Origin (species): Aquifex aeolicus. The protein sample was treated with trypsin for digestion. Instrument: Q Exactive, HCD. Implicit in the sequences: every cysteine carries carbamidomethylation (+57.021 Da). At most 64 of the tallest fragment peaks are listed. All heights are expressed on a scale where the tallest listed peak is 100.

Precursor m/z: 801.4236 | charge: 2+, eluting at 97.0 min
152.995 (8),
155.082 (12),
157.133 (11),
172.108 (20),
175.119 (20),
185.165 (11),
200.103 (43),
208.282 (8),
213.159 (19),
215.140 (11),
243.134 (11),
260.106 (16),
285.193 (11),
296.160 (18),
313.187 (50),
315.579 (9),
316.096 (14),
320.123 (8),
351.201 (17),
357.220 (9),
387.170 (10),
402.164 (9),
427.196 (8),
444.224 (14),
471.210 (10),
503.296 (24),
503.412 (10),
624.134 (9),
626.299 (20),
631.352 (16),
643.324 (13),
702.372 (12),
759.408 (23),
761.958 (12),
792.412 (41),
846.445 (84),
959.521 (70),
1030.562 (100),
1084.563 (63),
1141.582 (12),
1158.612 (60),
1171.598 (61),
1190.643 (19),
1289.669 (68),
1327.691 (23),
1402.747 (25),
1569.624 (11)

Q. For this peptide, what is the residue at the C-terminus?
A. Residue: arginine (R).

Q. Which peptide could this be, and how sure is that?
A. QAIMQALSQQTGAVR
Confidence: 99%

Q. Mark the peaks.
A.
- 1030.562: y10
- 846.445: y8
- 959.521: y9
- 1289.669: y12
- 1158.612: y11
- 313.187: b3
- 200.103: b2
- 792.412: prec-H2O(2+)
- 1402.747: y13
- 503.296: y5
- 759.408: y7
- 172.108: a2
- 626.299: b6-NH3
- 175.119: y1
- 296.160: b3-NH3
- 260.106: int MQ
- 631.352: y6
- 444.224: b4
- 643.324: b6
- 1141.582: y11-NH3
- 285.193: a3
- 427.196: b4-NH3

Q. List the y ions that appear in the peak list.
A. y1, y5, y6, y7, y8, y9, y10, y11, y12 and y13.

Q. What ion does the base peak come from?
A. m/z 1030.562 is due to y10, that is, the last 10 residues (ALSQQTGAVR), charge 1+.